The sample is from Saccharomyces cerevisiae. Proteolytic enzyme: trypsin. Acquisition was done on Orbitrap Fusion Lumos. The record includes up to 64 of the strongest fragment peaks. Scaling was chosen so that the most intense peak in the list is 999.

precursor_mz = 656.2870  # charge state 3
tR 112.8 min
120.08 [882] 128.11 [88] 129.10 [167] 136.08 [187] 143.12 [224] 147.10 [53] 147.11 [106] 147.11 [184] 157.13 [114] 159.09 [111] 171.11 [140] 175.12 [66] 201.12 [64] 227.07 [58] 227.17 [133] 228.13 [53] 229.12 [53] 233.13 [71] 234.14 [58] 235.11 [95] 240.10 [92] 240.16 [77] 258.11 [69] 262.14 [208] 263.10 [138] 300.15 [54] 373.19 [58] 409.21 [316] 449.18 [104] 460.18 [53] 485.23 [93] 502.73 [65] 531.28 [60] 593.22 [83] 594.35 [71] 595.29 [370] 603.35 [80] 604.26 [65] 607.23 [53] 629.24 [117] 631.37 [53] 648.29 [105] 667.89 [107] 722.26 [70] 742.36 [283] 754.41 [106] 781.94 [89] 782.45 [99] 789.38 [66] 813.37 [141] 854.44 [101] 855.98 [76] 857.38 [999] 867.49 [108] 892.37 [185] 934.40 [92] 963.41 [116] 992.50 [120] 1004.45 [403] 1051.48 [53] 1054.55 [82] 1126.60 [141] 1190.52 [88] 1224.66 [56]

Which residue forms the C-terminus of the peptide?
That is lysine (K).

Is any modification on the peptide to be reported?
Yes. To be listed: deamidation on N11.

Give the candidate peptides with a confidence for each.
AVEQGYEDAFN(+0.98)FWFDK, probability 0.99

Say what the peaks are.
- 147.11: y1
- 262.14: y2
- 409.21: y3
- 595.29: y4
- 742.36: y5
- 857.38: y6
- 1004.45: y7
- 502.73: y7^2
- 1190.52: y9
- 171.11: b2
- 300.15: b3
- 485.23: b5
- 648.29: b6
- 892.37: b8
- 963.41: b9
- 129.10: y1-H2O
- 143.12: a2
- 201.12: internal VE-CO
- 229.12: internal VE
- 235.11: internal FN(+0.98)-CO
- 240.10: internal EQ-H2O
- 258.11: internal EQ
- 263.10: internal FN(+0.98)
- 449.18: internal N(+0.98)FW
- 120.08: imm. F
- 136.08: imm. Y
- 159.09: imm. W

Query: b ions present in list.
b2, b3, b5, b6, b8 and b9.

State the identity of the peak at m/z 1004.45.
The m/z 1004.45 peak is y7, meaning the last 7 residues (FNFWFDK), charge 1+.

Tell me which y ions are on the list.
y1, y2, y3, y4, y5, y6, y7 and y9.

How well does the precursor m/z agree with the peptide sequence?
The theoretical m/z is 656.2880, which gives an error of -1.5 ppm.